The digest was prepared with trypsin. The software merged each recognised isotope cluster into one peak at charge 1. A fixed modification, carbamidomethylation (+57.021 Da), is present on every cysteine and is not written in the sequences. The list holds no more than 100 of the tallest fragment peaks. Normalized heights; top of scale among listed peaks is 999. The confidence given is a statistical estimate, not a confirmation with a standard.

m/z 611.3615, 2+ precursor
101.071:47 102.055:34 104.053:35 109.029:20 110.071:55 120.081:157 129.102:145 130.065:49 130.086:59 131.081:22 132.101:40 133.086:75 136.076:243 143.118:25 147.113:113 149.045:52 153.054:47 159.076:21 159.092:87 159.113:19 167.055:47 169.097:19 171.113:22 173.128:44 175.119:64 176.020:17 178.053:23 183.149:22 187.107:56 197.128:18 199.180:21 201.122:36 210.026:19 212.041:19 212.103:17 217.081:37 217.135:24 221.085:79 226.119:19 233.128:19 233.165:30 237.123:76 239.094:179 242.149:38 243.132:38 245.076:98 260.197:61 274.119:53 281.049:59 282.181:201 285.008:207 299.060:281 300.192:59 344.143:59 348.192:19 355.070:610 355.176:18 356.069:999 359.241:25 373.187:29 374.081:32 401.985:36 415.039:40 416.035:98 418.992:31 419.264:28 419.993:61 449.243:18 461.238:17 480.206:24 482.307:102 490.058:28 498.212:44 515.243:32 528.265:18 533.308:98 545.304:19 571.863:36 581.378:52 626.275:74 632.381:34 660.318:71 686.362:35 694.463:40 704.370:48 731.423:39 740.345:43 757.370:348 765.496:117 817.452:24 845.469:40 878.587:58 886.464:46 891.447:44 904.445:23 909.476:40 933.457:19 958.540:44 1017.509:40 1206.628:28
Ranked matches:
  DEVIALVPPIR [fairly confident]
Molecular formula: C56H96N14O16 | Mass error: -3.6 ppm | Matched intensity: 9% | Bonds covered: 7 of 10 | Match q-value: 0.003 | Measured neutral mass: 1220.708 Da | Residues the ladder does not order: D1-E2, P8-I10
Peak identities: E immonium (102.055); y(1) (175.119); a(2) (217.081); b(2) (245.076); b(3) (344.143); y(4) (482.307); b(5) (528.265); y(5) (581.378); y(6) (694.463); y(7) (765.496); y(8) (878.587)